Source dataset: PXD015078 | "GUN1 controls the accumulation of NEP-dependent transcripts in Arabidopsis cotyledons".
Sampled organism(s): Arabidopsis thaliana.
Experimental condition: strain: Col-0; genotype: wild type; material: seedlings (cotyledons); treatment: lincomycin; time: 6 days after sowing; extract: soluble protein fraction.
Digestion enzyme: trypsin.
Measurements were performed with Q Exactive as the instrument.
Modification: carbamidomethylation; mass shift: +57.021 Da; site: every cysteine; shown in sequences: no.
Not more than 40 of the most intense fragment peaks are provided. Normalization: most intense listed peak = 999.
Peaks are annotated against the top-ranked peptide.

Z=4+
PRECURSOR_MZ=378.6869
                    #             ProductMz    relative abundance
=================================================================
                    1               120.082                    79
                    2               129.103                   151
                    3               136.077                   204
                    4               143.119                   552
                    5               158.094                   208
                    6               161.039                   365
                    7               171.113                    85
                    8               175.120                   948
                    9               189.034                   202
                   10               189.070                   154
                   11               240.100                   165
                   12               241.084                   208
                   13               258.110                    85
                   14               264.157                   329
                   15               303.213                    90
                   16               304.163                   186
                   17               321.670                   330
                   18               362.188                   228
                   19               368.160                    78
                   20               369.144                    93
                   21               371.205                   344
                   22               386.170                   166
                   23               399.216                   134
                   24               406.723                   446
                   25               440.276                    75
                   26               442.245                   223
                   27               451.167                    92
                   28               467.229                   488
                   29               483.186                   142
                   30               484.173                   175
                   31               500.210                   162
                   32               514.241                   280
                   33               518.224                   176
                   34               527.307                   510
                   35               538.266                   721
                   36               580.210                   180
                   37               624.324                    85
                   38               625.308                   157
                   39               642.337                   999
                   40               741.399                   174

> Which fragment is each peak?
303.213 y2 +RK; 440.276 y3 +H; 527.307 y4 +S; 264.157 y4 2+; 642.337 y5 +D; 321.670 y5 2+; 741.399 y6 +V; 371.205 y6 2+; 406.723 y7 2+ +A; 442.245 y8 2+ +A; 258.110 b2 +QE; 386.170 b3 +Q; 129.103 y1-H2O; 624.324 y5-H2O; 625.308 y5-NH3; 240.100 b2-H2O; 241.084 b2-NH3; 368.160 b3-H2O; 369.144 b3-NH3; 483.186 b4-H2O; 484.173 b4-NH3; 143.119 int AV-CO; 171.113 int AV

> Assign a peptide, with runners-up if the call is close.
{"QEQDQAAVDSHRK": "99%"}

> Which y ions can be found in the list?
y2, y3, y4, y5, y6, y7 and y8.

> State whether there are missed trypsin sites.
The missed-cleavage count is 1, with no cut after R12.